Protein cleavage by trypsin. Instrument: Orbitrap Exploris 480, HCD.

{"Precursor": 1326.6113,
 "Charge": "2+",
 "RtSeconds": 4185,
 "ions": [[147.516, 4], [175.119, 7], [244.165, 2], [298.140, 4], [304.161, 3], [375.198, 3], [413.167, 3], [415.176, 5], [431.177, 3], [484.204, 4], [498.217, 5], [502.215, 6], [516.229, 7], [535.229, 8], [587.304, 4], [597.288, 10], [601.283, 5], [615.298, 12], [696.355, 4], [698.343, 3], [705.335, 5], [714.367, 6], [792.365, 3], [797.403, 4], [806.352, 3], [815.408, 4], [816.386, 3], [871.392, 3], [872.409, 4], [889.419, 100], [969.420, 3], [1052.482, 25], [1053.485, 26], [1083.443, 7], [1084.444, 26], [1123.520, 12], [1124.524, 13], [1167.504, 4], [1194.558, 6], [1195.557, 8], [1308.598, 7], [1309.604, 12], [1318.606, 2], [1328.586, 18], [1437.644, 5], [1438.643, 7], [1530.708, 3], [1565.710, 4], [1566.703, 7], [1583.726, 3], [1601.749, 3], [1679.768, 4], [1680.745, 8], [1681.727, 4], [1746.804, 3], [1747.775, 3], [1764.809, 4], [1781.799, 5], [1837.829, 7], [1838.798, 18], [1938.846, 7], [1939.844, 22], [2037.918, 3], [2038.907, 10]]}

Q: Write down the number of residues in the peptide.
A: The peptide is 25 residues long.

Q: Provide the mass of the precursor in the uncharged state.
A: 2651.208 Da, where the mass equals 2 times (m/z − 1.00728).

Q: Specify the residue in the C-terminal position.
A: Arginine, R.

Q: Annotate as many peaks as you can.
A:
175.12: y1 +R
304.16: y2 +E
375.20: y3 +A
535.23: y4 +C(+57.02)
705.34: y6 +GL
792.37: y7 +S
889.42: y8 +P
1052.48: y9 +Y
1123.52: y10 +A
1194.56: y11 +A
1308.60: y12 +N
1437.64: y13 +E
1565.71: y14 +Q
1938.85: y18
2037.92: y19 +V
516.23: b5
615.30: b6 +V
714.37: b7 +V
815.41: b8 +T
498.22: b5-H2O
597.29: b6-H2O
696.36: b7-H2O
797.40: b8-H2O
1583.73: b16-NH3
587.30: a6
431.18: DDTV internal
1053.49: y9 13C
1124.52: y10 13C
1195.56: y11 13C
1438.64: y13 13C
1566.70: y14 13C

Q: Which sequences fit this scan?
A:
  LADDTVVTGTNQENAAYPSGLC(+57.02)AER, 99%

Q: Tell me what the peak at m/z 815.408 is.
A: The ion b8 accounts for m/z 815.408: the first 8 residues (LADDTVVT), charge 1+.

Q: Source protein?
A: Cytidine deaminase (cdd, A0A3E4KQJ2, Bacteroides intestinalis), residues 51 to 75.

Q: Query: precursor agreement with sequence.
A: Compared with the calculated m/z (1326.6139), the error amounts to -2.0 ppm.

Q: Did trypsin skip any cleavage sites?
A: There are none.